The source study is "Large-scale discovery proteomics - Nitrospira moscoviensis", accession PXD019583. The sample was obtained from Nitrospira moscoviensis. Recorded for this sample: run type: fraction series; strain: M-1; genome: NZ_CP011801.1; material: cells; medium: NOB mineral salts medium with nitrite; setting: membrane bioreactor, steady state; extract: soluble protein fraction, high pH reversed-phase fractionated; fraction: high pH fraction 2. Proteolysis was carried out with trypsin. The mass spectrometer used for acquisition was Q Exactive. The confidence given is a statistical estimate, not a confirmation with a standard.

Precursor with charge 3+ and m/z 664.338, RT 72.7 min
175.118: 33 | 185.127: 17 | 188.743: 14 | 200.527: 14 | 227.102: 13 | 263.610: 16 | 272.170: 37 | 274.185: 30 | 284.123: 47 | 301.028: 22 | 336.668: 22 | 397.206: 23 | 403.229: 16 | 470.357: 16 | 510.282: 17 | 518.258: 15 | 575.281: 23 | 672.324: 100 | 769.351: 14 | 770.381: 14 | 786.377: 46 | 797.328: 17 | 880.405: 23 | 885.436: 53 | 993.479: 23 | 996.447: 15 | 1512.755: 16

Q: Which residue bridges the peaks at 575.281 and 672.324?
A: With a residue mass of 97.053, proline (P) matches the gap of 97.043.

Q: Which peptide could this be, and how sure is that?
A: {"IAEGPEPADLIVNPGDEVR": "high, 99%"}

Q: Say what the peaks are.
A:
m/z 175.118: y1+
m/z 185.127: b2+
m/z 227.102: internal-PE
m/z 274.185: y2+
m/z 284.123: internal-EGP
m/z 336.668: y6++
m/z 397.206: internal-PADL
m/z 403.229: y3+
m/z 518.258: y4+
m/z 575.281: y5+
m/z 672.324: y6+
m/z 769.351: y7-NH3+
m/z 786.377: y7+
m/z 880.405: b9+
m/z 885.436: y8+
m/z 993.479: b10+

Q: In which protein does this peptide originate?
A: EfeO-type cupredoxin-like domain-containing protein (NITMOv2_3898, A0A0K2GH47), residues 41 to 59.

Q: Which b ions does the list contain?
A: b2, b9 and b10.

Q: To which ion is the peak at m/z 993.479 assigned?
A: m/z 993.479 is assigned as b10+, that is, the first 10 residues (IAEGPEPADL), charge 1+.

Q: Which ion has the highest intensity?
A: m/z: 672.324 | Ion: y6+ | Description: the last 6 residues (PGDEVR), charge 1+